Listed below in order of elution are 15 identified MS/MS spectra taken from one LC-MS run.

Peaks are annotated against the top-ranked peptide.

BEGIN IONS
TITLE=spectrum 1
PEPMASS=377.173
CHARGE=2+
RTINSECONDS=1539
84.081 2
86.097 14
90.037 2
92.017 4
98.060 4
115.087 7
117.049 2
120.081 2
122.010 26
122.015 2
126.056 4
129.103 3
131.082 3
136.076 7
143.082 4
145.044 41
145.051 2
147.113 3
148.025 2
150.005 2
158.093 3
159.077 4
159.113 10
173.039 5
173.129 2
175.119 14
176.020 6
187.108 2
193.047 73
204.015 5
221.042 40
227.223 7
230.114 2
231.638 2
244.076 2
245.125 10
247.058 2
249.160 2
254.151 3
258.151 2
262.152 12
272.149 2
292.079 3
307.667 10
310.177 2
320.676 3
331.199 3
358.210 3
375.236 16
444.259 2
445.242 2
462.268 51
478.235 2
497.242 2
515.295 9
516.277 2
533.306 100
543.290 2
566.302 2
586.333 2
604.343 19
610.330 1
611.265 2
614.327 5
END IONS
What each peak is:
175.119  y1 +R
262.152  y2 +S
375.236  y3 +L
462.268  y4 +S
231.638  y4 2+
533.306  y5 +A
604.343  y6 +A
221.042  b2 +C[+45.9877]A
292.079  b3 +A
158.093  y1-NH3
245.125  y2-NH3
358.210  y3-NH3
444.259  y4-H2O
445.242  y4-NH3
515.295  y5-H2O
516.277  y5-NH3
258.151  y5-H2O 2+
586.333  y6-H2O
122.010  a1
193.047  a2
115.087  int(AA-CO)
131.082  int(AS-CO)
143.082  int(AA)
159.077  int(AS)
230.114  int(AAS)
86.097  Imm-L/I
Top hit: C[+45.9877]AASLSR
Estimated confidence: 0.90
From protein: Spermatogenesis-associated serine-rich protein 2 (spats2, A2VD26); Protein positions: 213-219

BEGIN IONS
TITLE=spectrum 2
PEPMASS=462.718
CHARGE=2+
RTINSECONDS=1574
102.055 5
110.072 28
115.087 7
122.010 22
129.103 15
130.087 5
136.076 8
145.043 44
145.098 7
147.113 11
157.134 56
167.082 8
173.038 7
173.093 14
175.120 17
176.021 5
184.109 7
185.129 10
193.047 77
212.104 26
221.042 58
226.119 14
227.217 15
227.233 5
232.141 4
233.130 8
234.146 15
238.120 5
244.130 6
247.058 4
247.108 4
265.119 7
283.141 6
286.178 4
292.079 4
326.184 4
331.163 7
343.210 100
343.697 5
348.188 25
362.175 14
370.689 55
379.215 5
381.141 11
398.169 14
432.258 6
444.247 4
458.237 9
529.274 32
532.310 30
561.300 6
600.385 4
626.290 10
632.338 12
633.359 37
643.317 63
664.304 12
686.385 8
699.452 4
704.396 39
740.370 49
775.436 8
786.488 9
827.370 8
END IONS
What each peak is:
147.113  y1 +K
234.146  y2 +S
348.188  y3 +N
532.310  y5 +AL
633.359  y6 +T
704.396  y7 +A
775.436  y8 +A
221.042  b2 +C[+45.9877]A
292.079  b3 +A
129.103  y1-H2O
130.087  y1-NH3
331.163  y3-NH3
444.247  y4-NH3
686.385  y7-H2O
343.697  y7-H2O 2+
379.215  y8-H2O 2+
122.010  a1
193.047  a2
226.119  int(AAT-H2O)
244.130  int(AAT)
286.178  int(TAL)
Top hit: C[+45.9877]AATALNSK
Estimated confidence: 0.90
From protein: T-complex protein 1 subunit eta (cct7, Q8JHG7); Protein positions: 158-166

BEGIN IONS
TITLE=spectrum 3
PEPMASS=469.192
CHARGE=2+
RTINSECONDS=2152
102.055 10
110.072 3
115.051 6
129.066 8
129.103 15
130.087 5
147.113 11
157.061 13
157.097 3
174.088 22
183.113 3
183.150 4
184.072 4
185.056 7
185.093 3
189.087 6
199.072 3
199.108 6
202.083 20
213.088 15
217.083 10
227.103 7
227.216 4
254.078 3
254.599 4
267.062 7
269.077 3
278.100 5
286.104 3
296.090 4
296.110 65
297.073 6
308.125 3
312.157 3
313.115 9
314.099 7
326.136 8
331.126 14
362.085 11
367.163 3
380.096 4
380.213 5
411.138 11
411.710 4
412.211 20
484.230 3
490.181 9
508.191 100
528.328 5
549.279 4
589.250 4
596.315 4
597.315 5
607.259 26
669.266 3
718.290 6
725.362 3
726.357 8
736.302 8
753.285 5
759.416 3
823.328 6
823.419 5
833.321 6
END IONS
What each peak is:
147.113  y1 +K
296.110  y2 +C[+45.9877]
411.138  y3 +D
508.191  y4 +P
254.599  y4 2+
607.259  y5 +V
736.302  y6 +E
823.328  y7 +S
202.083  b2 +NS
331.126  b3 +E
129.103  y1-H2O
130.087  y1-NH3
278.100  y2-H2O
490.181  y4-H2O
589.250  y5-H2O
718.290  y6-H2O
184.072  b2-H2O
185.056  b2-NH3
313.115  b3-H2O
314.099  b3-NH3
174.088  a2
185.093  int(PD-CO)
189.087  int(SE-CO)
199.072  int(SE-H2O)
213.088  int(PD)
217.083  int(SE)
312.157  int(VPD)
362.085  int(PDC[+45.9877])
102.055  Imm-E
Top hit: NSEVPDC[+45.9877]K
Estimated confidence: 0.90
From protein: Transmembrane 9 superfamily member (tm9sf2, Q7ZUF5); Protein positions: 45-52

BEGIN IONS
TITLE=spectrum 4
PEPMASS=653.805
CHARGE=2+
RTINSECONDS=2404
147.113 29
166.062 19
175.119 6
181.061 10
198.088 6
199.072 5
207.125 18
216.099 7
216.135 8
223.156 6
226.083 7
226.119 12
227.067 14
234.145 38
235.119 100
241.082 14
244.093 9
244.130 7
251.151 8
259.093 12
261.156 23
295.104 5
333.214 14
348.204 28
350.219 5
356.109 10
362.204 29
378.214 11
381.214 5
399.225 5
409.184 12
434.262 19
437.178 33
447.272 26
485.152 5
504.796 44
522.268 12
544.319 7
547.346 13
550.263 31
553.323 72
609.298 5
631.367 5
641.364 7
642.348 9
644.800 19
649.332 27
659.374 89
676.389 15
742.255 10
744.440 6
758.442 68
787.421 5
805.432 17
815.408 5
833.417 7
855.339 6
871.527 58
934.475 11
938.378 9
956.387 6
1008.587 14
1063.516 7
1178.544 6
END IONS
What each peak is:
147.113  y1 +K
234.145  y2 +S
333.214  y3 +V
434.262  y4 +T
547.346  y5 +L
676.389  y6 +E
805.432  y7 +E
934.475  y8 +E
1063.516  y9 +E
1178.544  y10 +D
244.093  b2 +QD
216.135  y2-H2O
787.421  y7-H2O
226.083  b2-H2O
227.067  b2-NH3
356.109  b3-NH3
485.152  b4-NH3
742.255  b6-H2O
855.339  b7-H2O
956.387  b8-H2O
216.099  a2
644.800  precursor-H2O 2+
Top hit: QDEEEELTVSK
Estimated confidence: 0.99
Formula: C53H87N13O25; From protein: Nucleosome assembly protein 1-like 1 isoform X2 (nap1l1, A0A8M9PH16); Protein positions: 135-145
Another precursor seems to contribute: SDPHIVPSITNK/2 at m/z 654.35, with y2 261.156, y3 362.204, b4 437.178, b5 550.263, b6 649.332, y6 659.374, y7 758.442, b8 833.417, y8 871.527, y9 1008.587

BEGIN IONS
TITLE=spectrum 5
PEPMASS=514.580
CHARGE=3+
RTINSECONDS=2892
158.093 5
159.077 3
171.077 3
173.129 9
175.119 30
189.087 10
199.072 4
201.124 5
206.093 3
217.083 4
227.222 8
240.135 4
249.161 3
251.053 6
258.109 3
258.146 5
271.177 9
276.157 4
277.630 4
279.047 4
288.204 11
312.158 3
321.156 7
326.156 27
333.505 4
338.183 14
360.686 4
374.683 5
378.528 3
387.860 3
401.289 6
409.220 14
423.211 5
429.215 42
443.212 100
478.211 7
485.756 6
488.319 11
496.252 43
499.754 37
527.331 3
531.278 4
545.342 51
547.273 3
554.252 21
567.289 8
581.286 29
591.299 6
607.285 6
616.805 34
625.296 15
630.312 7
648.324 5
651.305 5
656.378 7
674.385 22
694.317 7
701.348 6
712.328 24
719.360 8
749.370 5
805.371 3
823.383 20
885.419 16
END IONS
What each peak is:
175.119  y1 +R
288.204  y2 +L
401.289  y3 +I
488.319  y4 +S
545.342  y5 +G
674.385  y6 +E
823.383  y7 +C[+45.9877]
189.087  b2 +ST
547.273  b5 +KTE
648.324  b6 +T
719.360  b7 +A
158.093  y1-NH3
271.177  y2-NH3
527.331  y5-H2O
656.378  y6-H2O
805.371  y7-H2O
171.077  b2-H2O
630.312  b6-H2O
701.348  b7-H2O
240.135  int(GSI-H2O)
258.146  int(GSI)
Top hit: STKTETAC[+45.9877]EGSILR
Estimated confidence: 0.90
From protein: Uncharacterized protein isoform X1 (si:ch211-154a22.8, A0AC58IEX4); Protein positions: 61-74
Another precursor seems to contribute: RHEMPPHIYAISESAYR/4 at m/z 515.01, with y2 338.183, y3 409.220, b3 423.211, y4 496.252, b4 554.252, y5 625.296, b5 651.305, y6 712.328, b7 885.419

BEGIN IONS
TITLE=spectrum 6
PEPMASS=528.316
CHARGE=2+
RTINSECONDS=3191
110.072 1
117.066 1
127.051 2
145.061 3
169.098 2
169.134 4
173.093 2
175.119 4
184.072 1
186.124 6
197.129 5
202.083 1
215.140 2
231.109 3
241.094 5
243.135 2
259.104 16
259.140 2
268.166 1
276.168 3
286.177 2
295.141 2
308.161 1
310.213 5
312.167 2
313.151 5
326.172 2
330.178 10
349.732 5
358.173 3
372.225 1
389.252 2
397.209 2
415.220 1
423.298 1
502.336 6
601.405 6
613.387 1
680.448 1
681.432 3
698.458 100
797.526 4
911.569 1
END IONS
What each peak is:
175.119  y1 +R
276.168  y2 +T
389.252  y3 +I
502.336  y4 +L
601.405  y5 +V
698.458  y6 +P
349.732  y6 2+
797.526  y7 +V
911.569  y8 +N
145.061  b2 +GS
259.104  b3 +N
358.173  b4 +V
259.140  y2-NH3
372.225  y3-NH3
680.448  y6-H2O
681.432  y6-NH3
127.051  b2-H2O
241.094  b3-H2O
117.066  a2
231.109  a3
330.178  a4
169.134  int(VP-CO)
184.072  int(SN-H2O)
197.129  int(VP)
202.083  int(SN)
215.140  int(IT)
310.213  int(PVL)
423.298  int(PVLI)
Top hit: GSNVPVLITR
Estimated confidence: 0.99
Formula: C46H82N14O14

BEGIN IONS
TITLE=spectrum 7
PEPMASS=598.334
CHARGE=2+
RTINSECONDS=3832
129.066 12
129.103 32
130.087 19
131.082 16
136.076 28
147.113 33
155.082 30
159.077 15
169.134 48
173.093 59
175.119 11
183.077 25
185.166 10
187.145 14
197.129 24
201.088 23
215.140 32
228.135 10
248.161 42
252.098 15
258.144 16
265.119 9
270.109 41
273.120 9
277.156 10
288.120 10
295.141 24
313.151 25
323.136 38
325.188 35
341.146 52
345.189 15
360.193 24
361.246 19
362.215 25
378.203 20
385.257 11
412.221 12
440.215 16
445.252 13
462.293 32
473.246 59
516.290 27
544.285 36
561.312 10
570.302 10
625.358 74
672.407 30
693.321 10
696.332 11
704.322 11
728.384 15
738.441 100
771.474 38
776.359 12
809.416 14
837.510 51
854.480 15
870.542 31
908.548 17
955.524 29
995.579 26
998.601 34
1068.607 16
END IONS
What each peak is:
147.113  y1 +K
248.161  y2 +T
361.246  y3 +I
462.293  y4 +T
625.358  y5 +Y
738.441  y6 +L
837.510  y7 +V
908.548  y8 +A
995.579  y9 +S
201.088  b2 +EA
288.120  b3 +S
129.103  y1-H2O
130.087  y1-NH3
183.077  b2-H2O
270.109  b3-H2O
341.146  b4-H2O
440.215  b5-H2O
173.093  a2
131.082  int(AS-CO)
159.077  int(AS)
187.145  int(TI-CO)
197.129  int(TI-H2O)
215.140  int(TI)
258.144  int(SAV)
265.119  int(YT)
277.156  int(LY)
360.193  int(LYT-H2O)
378.203  int(LYT)
136.076  Imm-Y
Top hit: EASAVLYTITK
Estimated confidence: 0.99
Formula: C54H90N12O18
Another precursor seems to contribute: RTSQAQSGQAPSHELETIITTQHEVLK/5 at m/z 598.71, with b3 345.189, b4 473.246, b5 544.285, y7 854.480, y8 955.524, y9 1068.607

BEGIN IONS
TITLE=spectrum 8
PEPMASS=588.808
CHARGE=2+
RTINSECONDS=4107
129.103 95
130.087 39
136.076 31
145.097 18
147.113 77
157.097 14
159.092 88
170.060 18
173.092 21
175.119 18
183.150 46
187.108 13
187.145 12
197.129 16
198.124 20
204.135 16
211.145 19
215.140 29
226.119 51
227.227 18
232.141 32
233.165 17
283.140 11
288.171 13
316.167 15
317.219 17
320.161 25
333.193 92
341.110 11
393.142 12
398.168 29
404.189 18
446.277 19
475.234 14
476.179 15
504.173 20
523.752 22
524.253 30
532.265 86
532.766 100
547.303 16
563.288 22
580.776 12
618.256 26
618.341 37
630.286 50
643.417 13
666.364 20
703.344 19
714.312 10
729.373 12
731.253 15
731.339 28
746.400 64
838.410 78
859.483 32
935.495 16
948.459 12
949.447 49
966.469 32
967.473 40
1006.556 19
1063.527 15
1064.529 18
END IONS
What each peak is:
147.113  y1 +K
333.193  y2 +W
446.277  y3 +I
666.364  y5 +GY
838.410  y7 +GD
966.469  y8 +Q
1063.527  y9 +P
532.265  y9 2+
211.145  b2 +LP
731.339  b7
129.103  y1-H2O
130.087  y1-NH3
316.167  y2-NH3
948.459  y8-H2O
949.447  y8-NH3
523.752  y9-NH3 2+
714.312  b7-NH3
183.150  a2
703.344  a7
198.124  int(PQ-CO)
226.119  int(PQ)
283.140  int(PQG)
393.142  int(GDGY)
398.168  int(PQGD)
618.256  int(PQGDGY)
136.076  Imm-Y
159.092  Imm-W
532.766  y9 2+ isotope
1064.529  y9 isotope
Top hit: LPQGDGYIWK
Estimated confidence: 0.99
Formula: C56H81N13O15; From protein: Macrophage-capping protein (scin, Q1LYK7); Protein positions: 548-557

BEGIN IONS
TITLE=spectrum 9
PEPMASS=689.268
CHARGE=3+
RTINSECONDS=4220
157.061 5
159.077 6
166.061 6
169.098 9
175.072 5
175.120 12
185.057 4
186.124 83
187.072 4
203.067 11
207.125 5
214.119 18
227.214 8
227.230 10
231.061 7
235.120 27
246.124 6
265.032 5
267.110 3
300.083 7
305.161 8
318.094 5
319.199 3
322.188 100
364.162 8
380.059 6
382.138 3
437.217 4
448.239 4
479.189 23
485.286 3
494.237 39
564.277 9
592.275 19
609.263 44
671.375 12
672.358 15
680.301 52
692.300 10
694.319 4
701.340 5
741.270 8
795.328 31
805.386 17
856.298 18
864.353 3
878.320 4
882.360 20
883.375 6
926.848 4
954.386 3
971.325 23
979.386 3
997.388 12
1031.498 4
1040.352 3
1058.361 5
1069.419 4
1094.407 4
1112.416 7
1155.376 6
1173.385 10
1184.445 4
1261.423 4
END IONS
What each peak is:
175.120  y1 +R
322.188  y2 +F
437.217  y3 +D
494.237  y4 +G
609.263  y5 +D
680.301  y6 +A
795.328  y7 +D
882.360  y8 +S
997.388  y9 +D
1112.416  y10 +D
1261.423  y11 +C[+45.9877]
878.320  y15 2+
926.848  y16 2+ +P
214.119  b2 +NV
692.300  b6
805.386  b7 +I
954.386  b8 +C[+45.9877]
1069.419  b9 +D
1184.445  b10 +D
305.161  y2-NH3
864.353  y8-H2O
979.386  y9-H2O
1094.407  y10-H2O
186.124  a2
159.077  int(DA-CO)
175.072  int(DS-CO)
185.057  int(DS-H2O)
187.072  int(DA)
203.067  int(DS)
207.125  int(PH-CO)
231.061  int(DD)
235.120  int(PH)
265.032  int(C[+45.9877]D)
267.110  int(HE)
300.083  int(DDS-H2O)
318.094  int(DDS)
364.162  int(PHE)
380.059  int(C[+45.9877]DD)
382.138  int(HED)
479.189  int(PHED)
592.275  int(PHEDI)
741.270  int(PHEDIC[+45.9877])
Top hit: NVPHEDIC[+45.9877]DDSDADGDFR
Estimated confidence: 0.90
From protein: Importin subunit alpha (kpna4, Q7ZVY9); Protein positions: 50-67

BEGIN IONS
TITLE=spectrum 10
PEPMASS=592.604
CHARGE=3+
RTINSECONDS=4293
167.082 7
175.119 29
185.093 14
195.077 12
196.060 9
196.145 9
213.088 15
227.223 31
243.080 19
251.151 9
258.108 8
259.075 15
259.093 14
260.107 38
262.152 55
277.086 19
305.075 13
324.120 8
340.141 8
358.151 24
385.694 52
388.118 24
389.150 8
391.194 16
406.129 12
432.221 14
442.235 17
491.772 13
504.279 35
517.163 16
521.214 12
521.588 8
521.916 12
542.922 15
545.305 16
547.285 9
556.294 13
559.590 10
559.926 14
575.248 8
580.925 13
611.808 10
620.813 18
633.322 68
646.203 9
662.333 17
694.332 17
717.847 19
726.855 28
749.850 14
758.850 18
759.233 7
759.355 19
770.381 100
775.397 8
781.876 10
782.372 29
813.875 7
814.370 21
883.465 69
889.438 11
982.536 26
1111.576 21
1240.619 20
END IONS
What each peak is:
175.119  y1 +R
262.152  y2 +S
391.194  y3 +E
504.279  y4 +L
633.322  y5 +E
770.381  y6 +H
385.694  y6 2+
883.465  y7 +L
442.235  y7 2+
982.536  y8 +V
491.772  y8 2+
1111.576  y9 +E
556.294  y9 2+
1240.619  y10 +E
620.813  y10 2+
694.332  y11 2+ +M(+15.99)
758.850  y12 2+ +E
260.107  b2 +MQ
389.150  b3 +E
547.285  y9-H2O 2+
611.808  y10-H2O 2+
662.333  y11-CH4SO 2+
726.855  y12-CH4SO 2+
749.850  y12-H2O 2+
813.875  y13-H2O 2+
814.370  y13-NH3 2+
243.080  b2-NH3
251.151  int(LH)
258.108  int(QE)
259.075  int(EM(+15.99)-H2O)
259.093  int(EE)
277.086  int(EM(+15.99))
388.118  int(EM(+15.99)E-H2O)
406.129  int(EM(+15.99)E)
759.355  y12 2+ isotope
Top hit: MQEM(+15.99)EEVLHELESR
Estimated confidence: 0.99
Formula: C72H118N20O28S2; From protein: Myosin-9a isoform X1 (myh9a, A0A8M2BD16); Protein positions: 914-927

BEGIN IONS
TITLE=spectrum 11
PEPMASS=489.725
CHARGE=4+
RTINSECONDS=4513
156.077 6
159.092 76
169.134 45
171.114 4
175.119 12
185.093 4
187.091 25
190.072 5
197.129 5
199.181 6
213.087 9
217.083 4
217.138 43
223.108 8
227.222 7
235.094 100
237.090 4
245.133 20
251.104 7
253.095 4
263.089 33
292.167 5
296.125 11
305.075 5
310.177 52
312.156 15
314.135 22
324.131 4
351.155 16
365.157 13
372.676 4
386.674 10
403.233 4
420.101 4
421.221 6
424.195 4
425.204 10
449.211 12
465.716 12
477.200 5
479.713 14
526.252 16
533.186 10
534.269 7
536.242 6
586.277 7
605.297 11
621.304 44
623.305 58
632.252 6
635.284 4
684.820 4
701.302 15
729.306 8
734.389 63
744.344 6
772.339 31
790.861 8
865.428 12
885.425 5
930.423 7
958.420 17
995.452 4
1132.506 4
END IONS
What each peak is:
310.177  y2 +YK
425.204  y3 +D
526.252  y4 +T
623.305  y5 +P
312.156  y5 2+
995.452  y8 +DAW
1132.506  y9 +H
635.284  y10 2+ +H
684.820  y11 2+ +V
790.861  y13 2+ +PD
263.089  b2 +C[+45.9877]I
292.167  y2-H2O
605.297  y5-H2O
235.094  a2
296.125  int(PTD-H2O)
314.135  int(PTD)
324.131  int(HDA)
477.200  int(PTDY)
586.277  int(PDVHH)
701.302  int(PDVHHD)
159.092  Imm-W
Top hit: C[+45.9877]IIPDVHHDAWPTDYK
Estimated confidence: 0.90
From protein: palmitoyl-CoA hydrolase (ppt2a.1, F1RD68); Protein positions: 265-280
Another precursor seems to contribute: LMISMLDR/2 at m/z 489.76, with y1 175.119, b2 245.133, y3 403.233, y4 534.269, y5 621.304, y6 734.389, y7 865.428

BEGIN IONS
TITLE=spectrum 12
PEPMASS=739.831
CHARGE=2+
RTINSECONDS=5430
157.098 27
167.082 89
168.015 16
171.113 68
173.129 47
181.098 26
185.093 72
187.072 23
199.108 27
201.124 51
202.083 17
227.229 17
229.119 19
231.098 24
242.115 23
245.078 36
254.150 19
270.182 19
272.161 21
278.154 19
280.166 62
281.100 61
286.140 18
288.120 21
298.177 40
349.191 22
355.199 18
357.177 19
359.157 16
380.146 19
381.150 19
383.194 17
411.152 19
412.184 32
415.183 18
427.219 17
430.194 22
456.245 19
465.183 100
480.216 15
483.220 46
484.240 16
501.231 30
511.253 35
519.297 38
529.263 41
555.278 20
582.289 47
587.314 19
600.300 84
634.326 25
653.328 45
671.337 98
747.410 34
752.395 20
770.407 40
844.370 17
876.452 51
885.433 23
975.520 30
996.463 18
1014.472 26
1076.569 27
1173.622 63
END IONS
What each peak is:
168.015  y1 +C[+45.9877]
281.100  y2 +I
465.183  y4 +PS
171.113  b2 +AV
272.161  b3 +T
529.263  b6 +EGA
600.300  b7 +A
671.337  b8 +A
770.407  b9 +V
885.433  b10 +D
1014.472  b11 +E
254.150  b3-H2O
383.194  b4-H2O
511.253  b6-H2O
582.289  b7-H2O
653.328  b8-H2O
752.395  b9-H2O
996.463  b11-H2O
280.166  int(PSI-H2O)
286.140  int(AVD)
288.120  int(TEG)
298.177  int(PSI)
357.177  int(AAVD)
359.157  int(TEGA)
415.183  int(AVDE)
427.219  int(EPSI)
Top hit: AVTEGAAAVDEPSIC[+45.9877]
Estimated confidence: 0.90
From protein: NADH-ubiquinone oxidoreductase 75 kDa subunit, mitochondrial (ndufs1, Q5RKM2); Protein positions: 717-731

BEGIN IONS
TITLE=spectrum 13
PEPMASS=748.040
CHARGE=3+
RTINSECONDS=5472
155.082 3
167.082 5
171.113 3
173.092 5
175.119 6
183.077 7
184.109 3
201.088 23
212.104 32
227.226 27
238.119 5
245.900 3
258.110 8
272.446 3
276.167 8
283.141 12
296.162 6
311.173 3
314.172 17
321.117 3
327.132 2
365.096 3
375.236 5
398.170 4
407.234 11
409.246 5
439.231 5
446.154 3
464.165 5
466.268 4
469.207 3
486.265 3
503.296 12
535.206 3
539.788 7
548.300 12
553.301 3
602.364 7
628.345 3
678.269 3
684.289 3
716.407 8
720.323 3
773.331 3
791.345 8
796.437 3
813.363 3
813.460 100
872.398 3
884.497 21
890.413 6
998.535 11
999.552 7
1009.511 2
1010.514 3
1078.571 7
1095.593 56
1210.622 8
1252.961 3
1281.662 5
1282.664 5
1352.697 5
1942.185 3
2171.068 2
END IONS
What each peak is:
175.119  y1 +R
276.167  y2 +T
375.236  y3 +V
503.296  y4 +Q
602.364  y5 +V
716.407  y6 +N
813.460  y7 +P
407.234  y7 2+
884.497  y8 +A
998.535  y9 +N
1095.593  y10 +P
548.300  y10 2+
1210.622  y11 +D
1281.662  y12 +A
1352.697  y13 +A
201.088  b2 +EA
314.172  b3 +L
791.345  b8
890.413  b9 +V
486.265  y4-NH3
796.437  y7-NH3
1078.571  y10-NH3
539.788  y10-NH3 2+
183.077  b2-H2O
296.162  b3-H2O
409.246  b4-H2O
466.268  b5-H2O
553.301  b6-H2O
773.331  b8-H2O
872.398  b9-H2O
173.092  a2
171.113  int(LG)
184.109  int(PN-CO)
212.104  int(PN)
258.110  int(AAD)
283.141  int(PNA)
311.173  int(PNV)
327.132  int(DPN)
365.096  int(GSC[+45.9877]A)
398.170  int(ADPN)
439.231  int(PNVQ)
1282.664  y12 isotope
Top hit: EALLGSC[+45.9877]AVAADPNAPNVQVTR
Estimated confidence: 0.90
From protein: Rho GDP-dissociation inhibitor 1 (arhgdia, Q802W6); Protein positions: 52-73

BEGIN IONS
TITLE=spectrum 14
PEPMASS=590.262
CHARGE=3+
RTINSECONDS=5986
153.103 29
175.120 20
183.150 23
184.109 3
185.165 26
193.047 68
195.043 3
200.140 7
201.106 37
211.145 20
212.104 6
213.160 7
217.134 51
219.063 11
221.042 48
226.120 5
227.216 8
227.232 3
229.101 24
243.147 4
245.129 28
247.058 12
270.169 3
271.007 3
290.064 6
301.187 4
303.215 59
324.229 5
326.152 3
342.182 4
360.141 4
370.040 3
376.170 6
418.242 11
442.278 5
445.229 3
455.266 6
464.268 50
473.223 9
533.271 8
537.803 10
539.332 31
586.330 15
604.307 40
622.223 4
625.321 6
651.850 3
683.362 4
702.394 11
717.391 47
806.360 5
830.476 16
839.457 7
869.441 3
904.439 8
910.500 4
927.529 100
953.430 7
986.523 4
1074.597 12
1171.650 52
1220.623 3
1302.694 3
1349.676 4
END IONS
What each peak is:
175.120  y1 +R
303.215  y2 +K
418.242  y3 +D
533.271  y4 +D
604.307  y5 +A
717.391  y6 +I
830.476  y7 +I
927.529  y8 +P
464.268  y8 2+
1074.597  y9 +F
537.803  y9 2+
1171.650  y10 +P
586.330  y10 2+
1302.694  y11 +M
651.850  y11 2+
221.042  b2 +AC[+45.9877]
370.040  b3 +C[+45.9877]
910.500  y8-NH3
455.266  y8-H2O 2+
193.047  a2
183.150  int(PI-CO)
201.106  int(PM-CO)
211.145  int(PI)
217.134  int(PF-CO)
219.063  int(C[+45.9877]P-CO)
229.101  int(PM)
245.129  int(PF)
247.058  int(C[+45.9877]P)
324.229  int(PII)
326.152  int(PMP)
342.182  int(PFP)
376.170  int(MPF)
473.223  int(PMPF)
625.321  int(PIIADD)
683.362  int(PMPFPI)
Top hit: AC[+45.9877]C[+45.9877]PMPFPIIADDKR
Estimated confidence: 0.90
From protein: Peroxiredoxin-6 (prdx6, Q6PBK9); Protein positions: 93-107

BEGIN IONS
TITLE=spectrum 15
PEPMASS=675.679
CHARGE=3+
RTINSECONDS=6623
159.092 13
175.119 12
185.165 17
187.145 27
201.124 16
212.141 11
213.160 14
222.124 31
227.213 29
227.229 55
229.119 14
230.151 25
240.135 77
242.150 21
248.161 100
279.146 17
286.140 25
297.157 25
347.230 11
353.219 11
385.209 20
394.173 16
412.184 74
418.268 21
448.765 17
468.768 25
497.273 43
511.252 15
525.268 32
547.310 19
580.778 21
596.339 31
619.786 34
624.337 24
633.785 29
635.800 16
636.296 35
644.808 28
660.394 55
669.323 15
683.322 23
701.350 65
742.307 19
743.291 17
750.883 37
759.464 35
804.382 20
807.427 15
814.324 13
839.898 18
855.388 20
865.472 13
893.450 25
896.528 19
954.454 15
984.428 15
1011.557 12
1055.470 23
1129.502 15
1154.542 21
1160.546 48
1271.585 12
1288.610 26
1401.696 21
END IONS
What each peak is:
248.161  y2 +TK
347.230  y3 +V
418.268  y4 +A
547.310  y5 +E
660.394  y6 +I
759.464  y7 +V
896.528  y8 +H
448.765  y8 2+
1011.557  y9 +D
1160.546  y10 +C[+45.9877]
580.778  y10 2+
1288.610  y11 +Q
644.808  y11 2+
1401.696  y12 +L
701.350  y12 2+
750.883  y13 2+ +V
807.427  y14 2+ +L
893.450  y16 2+ +GD
240.135  b2 +[-17.0265]-QK
297.157  b3 +G
412.184  b4 +D
525.268  b5 +L
624.337  b6 +V
1129.502  b10
633.785  b11 2+ +H
683.322  b12 2+ +V
804.382  b14 2+ +IE
839.898  b15 2+ +A
230.151  y2-H2O
201.124  y4-NH3 2+
497.273  y9-H2O 2+
1271.585  y11-NH3
635.800  y11-H2O 2+
636.296  y11-NH3 2+
222.124  b2-H2O
279.146  b3-H2O
394.173  b4-H2O
212.141  a2
596.339  a6
185.165  int(LV-CO)
213.160  int(LV)
229.119  int(DL)
242.150  int(LQ)
286.140  int(GDL)
385.209  int(GDLV)
Top hit: [-17.0265]-QKGDLVLQC[+45.9877]DHVIEAVTK
Estimated confidence: 0.90

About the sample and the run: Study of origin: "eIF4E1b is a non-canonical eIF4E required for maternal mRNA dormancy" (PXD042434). The sample comes from Danio rerio. Protease used: trypsin. MS2 fragmentation method: HCD.